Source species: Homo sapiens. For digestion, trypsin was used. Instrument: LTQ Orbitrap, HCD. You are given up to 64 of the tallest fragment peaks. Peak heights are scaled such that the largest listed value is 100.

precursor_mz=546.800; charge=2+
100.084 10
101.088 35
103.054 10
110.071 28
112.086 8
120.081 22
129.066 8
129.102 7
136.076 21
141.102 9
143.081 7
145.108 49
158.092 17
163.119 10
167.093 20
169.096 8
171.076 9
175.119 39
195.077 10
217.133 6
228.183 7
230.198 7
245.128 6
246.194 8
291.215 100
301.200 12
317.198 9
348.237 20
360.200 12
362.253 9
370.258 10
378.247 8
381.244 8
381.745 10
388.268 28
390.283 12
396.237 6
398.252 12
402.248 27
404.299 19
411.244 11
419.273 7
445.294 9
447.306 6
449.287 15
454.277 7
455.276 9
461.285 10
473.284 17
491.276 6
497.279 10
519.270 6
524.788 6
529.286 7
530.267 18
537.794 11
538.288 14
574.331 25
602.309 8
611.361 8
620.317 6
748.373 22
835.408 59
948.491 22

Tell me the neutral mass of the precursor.
By the relation M = (m/z − 1.00728) × 2, M is 1091.585 Da.

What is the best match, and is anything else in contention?
[+144.1021]-ISC[+71.0371]TIANR (confidence 90%)

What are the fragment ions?
ion	m/z
y1	175.119
y3	360.200
y4	473.284
y5	574.331
y6	748.373
y7	835.408
b3	519.270
b4	620.317
y1-NH3	158.092
b4-H2O	602.309
a1	230.198
a3	491.276
prec-H2O++	537.794
prec-NH3++	538.288
immonium R-NH3	112.086
whole tag	145.108

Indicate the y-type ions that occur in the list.
y1, y3, y4, y5, y6 and y7.

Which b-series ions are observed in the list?
b3 and b4.